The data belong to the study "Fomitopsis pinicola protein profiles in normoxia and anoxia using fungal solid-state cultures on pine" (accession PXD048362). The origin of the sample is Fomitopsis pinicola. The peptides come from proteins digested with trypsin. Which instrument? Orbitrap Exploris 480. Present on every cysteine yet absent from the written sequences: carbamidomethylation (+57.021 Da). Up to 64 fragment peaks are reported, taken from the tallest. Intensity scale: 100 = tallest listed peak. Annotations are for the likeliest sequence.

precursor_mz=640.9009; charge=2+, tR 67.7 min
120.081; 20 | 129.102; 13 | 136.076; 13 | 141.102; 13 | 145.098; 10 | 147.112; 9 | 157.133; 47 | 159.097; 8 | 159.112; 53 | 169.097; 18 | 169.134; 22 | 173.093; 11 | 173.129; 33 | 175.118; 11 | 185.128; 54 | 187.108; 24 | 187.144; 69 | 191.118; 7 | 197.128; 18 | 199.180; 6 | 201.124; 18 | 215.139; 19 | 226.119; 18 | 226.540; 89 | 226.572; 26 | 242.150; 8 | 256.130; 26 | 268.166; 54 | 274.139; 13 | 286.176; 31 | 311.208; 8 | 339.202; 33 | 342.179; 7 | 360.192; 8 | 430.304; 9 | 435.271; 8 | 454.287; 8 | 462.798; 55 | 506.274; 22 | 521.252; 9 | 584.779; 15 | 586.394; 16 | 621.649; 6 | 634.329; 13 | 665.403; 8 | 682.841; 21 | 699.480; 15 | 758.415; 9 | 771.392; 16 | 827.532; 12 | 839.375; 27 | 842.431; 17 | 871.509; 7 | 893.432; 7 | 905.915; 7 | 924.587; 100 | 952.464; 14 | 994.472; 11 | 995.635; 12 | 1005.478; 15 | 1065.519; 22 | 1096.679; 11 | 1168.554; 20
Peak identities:
- 129.10: y1-H2O
- 147.11: y1
- 157.13: a2
- 185.13: b2
- 268.17: b3-H2O
- 286.18: b3
- 339.20: b4-H2O
- 430.30: y4
- 454.29: y9-NH3^2+
- 462.80: y9^2+
- 586.39: y6
- 699.48: y7
- 827.53: y8
- 924.59: y9
- 995.64: y10
- 1096.68: y11
Ranking:
1. ALTAPQLGVVALK (prob. 99%)
Elemental formula: C59H105N15O16
Calculated mass: 1279.7864 Da
Error: +0.7 ppm
Explained intensity: 36%
Bonds covered: 8 of 12
From protein: acetyl-CoA C-acetyltransferase (FOMPIDRAFT_1025840, S8DPX5)
Likely also present: SVSIPAPVYYAHIVCSR, charge 3, m/z 640.33; its peaks: y1 175.12, b2 187.11, b3 274.14, y4 521.25, y6 771.39, y7 842.43, y9 1168.55